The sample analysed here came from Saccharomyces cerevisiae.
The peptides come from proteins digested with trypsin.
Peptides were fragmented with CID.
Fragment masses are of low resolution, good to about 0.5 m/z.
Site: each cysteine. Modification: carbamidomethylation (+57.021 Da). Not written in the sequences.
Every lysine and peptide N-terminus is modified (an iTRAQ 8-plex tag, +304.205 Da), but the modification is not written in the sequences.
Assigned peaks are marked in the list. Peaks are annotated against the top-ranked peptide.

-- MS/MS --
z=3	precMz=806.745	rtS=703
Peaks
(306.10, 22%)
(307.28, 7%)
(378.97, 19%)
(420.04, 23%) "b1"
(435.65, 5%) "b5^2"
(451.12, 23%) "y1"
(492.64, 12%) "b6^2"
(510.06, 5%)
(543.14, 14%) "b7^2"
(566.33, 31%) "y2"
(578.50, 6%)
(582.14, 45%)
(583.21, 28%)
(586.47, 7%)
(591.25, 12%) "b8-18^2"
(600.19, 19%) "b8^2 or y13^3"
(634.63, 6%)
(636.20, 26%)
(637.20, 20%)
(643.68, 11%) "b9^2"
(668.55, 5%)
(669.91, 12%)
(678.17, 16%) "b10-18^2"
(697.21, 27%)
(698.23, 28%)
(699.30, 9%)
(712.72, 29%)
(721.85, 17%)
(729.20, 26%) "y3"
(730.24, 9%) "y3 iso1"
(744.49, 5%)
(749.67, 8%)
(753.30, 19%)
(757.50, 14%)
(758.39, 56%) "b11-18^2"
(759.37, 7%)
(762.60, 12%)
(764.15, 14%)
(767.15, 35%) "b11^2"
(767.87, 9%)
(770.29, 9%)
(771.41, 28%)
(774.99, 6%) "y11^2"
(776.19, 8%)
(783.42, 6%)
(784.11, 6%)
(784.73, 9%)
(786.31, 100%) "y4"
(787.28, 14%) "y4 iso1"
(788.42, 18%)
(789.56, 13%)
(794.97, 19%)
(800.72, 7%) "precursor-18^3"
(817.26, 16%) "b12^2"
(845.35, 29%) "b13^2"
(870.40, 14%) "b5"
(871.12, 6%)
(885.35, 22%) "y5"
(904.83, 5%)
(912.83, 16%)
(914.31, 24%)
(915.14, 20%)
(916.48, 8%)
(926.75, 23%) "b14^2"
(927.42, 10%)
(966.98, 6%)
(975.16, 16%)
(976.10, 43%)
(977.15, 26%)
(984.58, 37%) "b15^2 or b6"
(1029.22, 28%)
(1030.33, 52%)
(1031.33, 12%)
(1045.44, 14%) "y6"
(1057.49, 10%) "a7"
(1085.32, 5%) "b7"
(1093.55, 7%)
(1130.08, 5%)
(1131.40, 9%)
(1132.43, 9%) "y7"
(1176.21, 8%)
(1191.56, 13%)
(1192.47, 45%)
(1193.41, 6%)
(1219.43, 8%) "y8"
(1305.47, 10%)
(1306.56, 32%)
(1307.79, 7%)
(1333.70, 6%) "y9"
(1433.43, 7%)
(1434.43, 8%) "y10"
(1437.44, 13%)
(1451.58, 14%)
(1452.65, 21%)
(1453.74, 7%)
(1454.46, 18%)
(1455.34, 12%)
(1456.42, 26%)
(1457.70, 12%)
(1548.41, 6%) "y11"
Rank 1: DLSHINTNSSCVGYDK
Match confidence: 99%
Mods: only the fixed ones | Chemical formula: C88[13C]14H164N28[15N]2O35S | Calculated mass: 2417.2106 Da | Explained intensity: 37% | Bond coverage: 12 of 15 | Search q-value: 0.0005 | From protein: Malate dehydrogenase, peroxisomal (MDH3, P32419) | Species: Saccharomyces cerevisiae | Neutral mass: 2417.213 Da | Residues whose order the peaks leave open: L2-I5